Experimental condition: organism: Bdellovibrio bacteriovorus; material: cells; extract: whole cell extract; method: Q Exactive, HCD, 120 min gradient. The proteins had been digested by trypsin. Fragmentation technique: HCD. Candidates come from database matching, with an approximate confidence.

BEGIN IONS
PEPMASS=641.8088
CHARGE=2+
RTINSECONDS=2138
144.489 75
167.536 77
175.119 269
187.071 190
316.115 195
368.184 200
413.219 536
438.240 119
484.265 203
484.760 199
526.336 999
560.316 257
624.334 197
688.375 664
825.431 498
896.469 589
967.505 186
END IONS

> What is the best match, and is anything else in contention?
1) DAEAAHQSGAGLR (prob. 0.99)

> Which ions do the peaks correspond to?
{"y1": 175.119, "b2": 187.071, "b3": 316.115, "y8++": 413.219, "y6": 560.316, "y7": 688.375, "y8": 825.431, "y9": 896.469, "y10": 967.505}

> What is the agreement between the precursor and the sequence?
We calculate m/z 641.8104, so the error is -2.4 ppm.

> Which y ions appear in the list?
y1, y6, y7, y8, y9 and y10.

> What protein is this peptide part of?
Chemotaxis protein (tsr, Q6MR38, Bdellovibrio bacteriovorus), residues 172 to 184.